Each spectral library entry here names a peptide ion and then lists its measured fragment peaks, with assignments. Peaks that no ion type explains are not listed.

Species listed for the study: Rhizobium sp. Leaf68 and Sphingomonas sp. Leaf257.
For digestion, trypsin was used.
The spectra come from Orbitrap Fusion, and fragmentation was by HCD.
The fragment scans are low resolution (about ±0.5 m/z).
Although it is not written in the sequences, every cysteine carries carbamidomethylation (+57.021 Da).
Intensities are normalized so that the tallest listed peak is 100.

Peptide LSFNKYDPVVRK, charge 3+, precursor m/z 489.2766
```
120.09, 18 <imm(F)>
129.10, 22 <y1-H2O>
136.07, 4 <imm(Y)>
173.12, 25 <a2>
201.15, 15 <b2>
299.78, 58 <y5^2>
303.17, 6 <y2>
402.28, 29 <y3>
501.39, 16 <y4>
502.79, 18 <y8^2>
559.88, 16 <y9^2>
598.41, 100 <y5>
599.38, 16 <y5 iso1>
633.43, 21 <y10^2>
676.98, 50 <y11^2>
713.44, 20 <y6>
714.34, 5 <y6 iso1>
868.51, 11 <b7>
876.53, 36 <y7>
877.55, 7 <y7 iso1>
1004.60, 6 <y8>
```
Assignment confidence: 99%